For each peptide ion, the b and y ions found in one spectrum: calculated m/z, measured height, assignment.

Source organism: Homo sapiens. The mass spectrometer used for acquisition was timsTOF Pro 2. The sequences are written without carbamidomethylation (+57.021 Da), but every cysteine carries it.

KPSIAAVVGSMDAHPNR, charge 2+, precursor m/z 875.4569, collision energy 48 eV
386.215 756 y_3
426.271 909 b_4
497.308 602 b_5
523.274 730 y_4
568.345 557 b_6
594.311 577 y_5
667.414 500 b_7
766.482 999 b_8
823.504 282 b_9
840.378 346 y_7
910.536 570 b_10
984.432 621 y_9
1083.500 519 y_10
1156.603 461 b_12
1182.568 365 y_11
1227.640 519 b_13
1253.606 147 y_12
1324.643 711 y_13
1364.699 608 b_14
1621.812 359 y_16

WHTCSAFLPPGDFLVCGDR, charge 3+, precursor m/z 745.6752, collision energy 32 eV
502.226 746 b_8^2+
606.266 394 y_5
616.790 999 y_11^2+
743.293 703 b_6
890.361 542 b_7
1003.445 619 b_8
1135.520 711 y_10
1232.573 577 y_11

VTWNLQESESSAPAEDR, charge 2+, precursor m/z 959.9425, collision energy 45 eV
501.246 775 b_4
587.278 999 y_5
658.315 519 y_6
742.388 58 b_6
745.348 327 y_7
832.380 596 y_8
871.431 532 b_7
961.422 819 y_9
1048.454 519 y_10
1177.497 762 y_11
1305.555 532 y_12

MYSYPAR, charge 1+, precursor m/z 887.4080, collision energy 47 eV
295.111 757 b_2
343.209 999 y_3
382.143 282 b_3
506.272 525 y_4
756.367 696 y_6

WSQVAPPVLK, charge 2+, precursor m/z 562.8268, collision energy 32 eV
359.265 356 y_3
402.177 176 b_3
456.318 227 y_4
553.371 914 y_5
572.283 201 b_5
624.408 999 y_6
669.336 132 b_6
723.476 317 y_7
851.535 240 y_8
938.567 289 y_9

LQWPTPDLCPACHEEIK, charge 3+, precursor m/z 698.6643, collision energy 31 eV
389.239 436 y_3
428.229 305 b_3
518.282 768 y_4
628.792 605 y_10^2+
686.305 242 y_11^2+
734.832 447 y_12^2+
785.355 620 y_13^2+
833.882 778 y_14^2+
838.409 68 b_7
917.898 615 b_15^2+
926.921 999 y_15^2+
951.493 515 b_8
983.461 415 y_8
1143.492 321 y_9

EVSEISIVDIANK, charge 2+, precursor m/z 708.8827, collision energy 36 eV
261.156 872 y_2
332.193 75 y_3
445.193 271 b_4
445.277 855 y_4
558.277 722 b_5
560.304 381 y_5
645.309 508 b_6
659.372 999 y_6
772.456 543 y_7
859.488 739 y_8
972.488 306 b_9
972.572 329 y_9
1101.615 352 y_10
1188.647 554 y_11

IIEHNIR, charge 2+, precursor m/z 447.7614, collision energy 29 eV
227.175 298 b_2
402.246 670 y_3
539.305 369 y_4
668.347 999 y_5
781.432 480 y_6

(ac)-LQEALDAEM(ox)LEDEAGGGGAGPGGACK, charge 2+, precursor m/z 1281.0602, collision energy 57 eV
307.143 694 y_2
589.276 853 y_6
646.298 902 y_7
717.335 354 y_8
774.356 777 y_9
831.378 576 y_10
888.399 416 y_11
945.421 631 y_12
1016.458 999 y_13
1145.500 132 y_14